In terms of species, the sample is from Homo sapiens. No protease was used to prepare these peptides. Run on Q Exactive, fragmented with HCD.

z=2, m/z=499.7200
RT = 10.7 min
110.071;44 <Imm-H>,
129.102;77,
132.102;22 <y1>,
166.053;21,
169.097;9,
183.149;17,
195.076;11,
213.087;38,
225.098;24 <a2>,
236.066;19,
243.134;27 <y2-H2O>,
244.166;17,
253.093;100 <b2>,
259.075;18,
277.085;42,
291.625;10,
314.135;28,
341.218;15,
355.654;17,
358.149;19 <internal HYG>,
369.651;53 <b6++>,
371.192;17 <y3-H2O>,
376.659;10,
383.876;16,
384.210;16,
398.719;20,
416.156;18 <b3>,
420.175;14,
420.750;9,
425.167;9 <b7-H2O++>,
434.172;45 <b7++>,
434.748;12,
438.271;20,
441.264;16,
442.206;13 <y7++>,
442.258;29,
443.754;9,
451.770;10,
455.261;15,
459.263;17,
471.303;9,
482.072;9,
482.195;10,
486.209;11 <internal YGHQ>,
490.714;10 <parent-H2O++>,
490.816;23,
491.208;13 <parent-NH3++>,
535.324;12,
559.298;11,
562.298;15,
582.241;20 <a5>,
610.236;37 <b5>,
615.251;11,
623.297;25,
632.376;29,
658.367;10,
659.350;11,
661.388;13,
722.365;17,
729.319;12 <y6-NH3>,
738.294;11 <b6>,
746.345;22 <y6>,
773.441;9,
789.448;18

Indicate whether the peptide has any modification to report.
No, none to report.

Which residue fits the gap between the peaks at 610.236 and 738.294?
The separation is 128.058, consistent with glutamine (Q) at residue mass 128.059.

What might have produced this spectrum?
1) DHYGHQEL, probability 99%

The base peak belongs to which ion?
Identity of m/z 253.093: b2 - the first 2 residues (DH), charge 1+.

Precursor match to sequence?
Calculated m/z 499.7200 implies an error of +0.1 ppm.

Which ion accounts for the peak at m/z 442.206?
The peak at m/z 442.206 comes from y7++, that is, the last 7 residues (HYGHQEL), charge 2+.